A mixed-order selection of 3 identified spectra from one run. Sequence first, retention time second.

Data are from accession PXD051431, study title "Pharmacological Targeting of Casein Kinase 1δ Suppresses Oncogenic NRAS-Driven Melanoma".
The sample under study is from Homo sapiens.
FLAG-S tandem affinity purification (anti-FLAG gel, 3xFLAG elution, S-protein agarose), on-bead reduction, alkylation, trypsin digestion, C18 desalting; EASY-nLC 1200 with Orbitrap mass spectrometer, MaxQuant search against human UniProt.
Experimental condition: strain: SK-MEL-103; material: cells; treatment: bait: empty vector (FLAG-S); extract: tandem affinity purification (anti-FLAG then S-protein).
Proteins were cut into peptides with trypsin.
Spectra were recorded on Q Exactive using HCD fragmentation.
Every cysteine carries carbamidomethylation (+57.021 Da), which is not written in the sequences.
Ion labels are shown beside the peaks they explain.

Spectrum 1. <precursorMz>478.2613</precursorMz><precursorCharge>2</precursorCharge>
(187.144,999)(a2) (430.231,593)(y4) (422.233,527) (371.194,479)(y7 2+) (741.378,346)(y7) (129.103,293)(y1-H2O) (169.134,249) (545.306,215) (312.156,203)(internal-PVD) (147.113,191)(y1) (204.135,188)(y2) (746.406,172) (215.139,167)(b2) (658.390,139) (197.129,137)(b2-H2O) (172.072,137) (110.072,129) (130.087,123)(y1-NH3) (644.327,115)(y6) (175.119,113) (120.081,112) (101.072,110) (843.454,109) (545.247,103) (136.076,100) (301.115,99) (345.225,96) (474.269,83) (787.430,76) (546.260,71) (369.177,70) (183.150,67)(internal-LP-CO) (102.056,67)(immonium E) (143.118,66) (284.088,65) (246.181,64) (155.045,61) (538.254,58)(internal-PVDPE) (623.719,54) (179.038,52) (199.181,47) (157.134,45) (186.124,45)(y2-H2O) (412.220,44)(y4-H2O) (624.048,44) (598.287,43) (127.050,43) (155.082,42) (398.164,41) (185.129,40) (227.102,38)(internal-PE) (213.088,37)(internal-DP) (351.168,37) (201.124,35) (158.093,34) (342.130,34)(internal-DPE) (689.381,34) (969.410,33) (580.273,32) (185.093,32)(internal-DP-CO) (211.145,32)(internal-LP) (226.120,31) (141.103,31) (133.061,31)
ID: TLPVDPEGK
Match confidence: 0.99
Eluted at 34.4 min

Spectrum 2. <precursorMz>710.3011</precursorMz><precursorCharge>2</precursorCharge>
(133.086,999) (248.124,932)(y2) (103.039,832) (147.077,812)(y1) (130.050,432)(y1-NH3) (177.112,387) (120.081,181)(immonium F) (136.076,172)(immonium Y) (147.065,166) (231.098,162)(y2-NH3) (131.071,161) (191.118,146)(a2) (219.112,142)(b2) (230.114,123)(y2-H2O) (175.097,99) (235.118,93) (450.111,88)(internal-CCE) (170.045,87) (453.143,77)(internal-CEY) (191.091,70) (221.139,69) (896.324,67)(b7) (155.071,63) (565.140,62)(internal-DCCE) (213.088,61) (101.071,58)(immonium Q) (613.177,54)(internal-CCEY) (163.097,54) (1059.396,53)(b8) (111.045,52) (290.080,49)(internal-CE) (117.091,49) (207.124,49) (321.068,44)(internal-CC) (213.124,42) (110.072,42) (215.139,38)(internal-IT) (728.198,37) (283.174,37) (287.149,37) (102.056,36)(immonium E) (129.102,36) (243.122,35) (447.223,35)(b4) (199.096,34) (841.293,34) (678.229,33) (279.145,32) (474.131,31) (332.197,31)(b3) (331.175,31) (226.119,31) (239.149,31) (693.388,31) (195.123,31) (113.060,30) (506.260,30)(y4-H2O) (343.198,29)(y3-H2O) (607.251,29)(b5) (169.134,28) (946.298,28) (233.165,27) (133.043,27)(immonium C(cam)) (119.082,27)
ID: AFLDCCEYITQ
Match confidence: 0.99
Eluted at 65.8 min

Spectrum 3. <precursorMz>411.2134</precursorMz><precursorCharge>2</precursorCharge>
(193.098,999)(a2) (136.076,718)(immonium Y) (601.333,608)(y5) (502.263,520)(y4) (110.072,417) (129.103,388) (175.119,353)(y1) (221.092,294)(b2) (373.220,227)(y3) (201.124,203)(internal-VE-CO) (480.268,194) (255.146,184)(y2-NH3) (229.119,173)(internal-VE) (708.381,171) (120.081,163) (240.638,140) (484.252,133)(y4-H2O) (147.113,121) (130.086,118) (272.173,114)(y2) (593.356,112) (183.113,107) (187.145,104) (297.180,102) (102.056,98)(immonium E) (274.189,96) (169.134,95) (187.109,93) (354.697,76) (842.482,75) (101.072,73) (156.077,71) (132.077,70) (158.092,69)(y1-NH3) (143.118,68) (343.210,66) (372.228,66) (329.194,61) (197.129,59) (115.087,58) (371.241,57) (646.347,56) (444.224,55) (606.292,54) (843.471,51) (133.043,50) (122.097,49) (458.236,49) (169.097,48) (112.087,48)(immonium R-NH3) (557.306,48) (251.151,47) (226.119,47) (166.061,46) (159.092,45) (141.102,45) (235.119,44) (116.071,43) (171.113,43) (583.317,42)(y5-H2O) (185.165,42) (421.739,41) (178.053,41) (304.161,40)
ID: GYVETPR
Match confidence: 0.99
Eluted at 27.7 min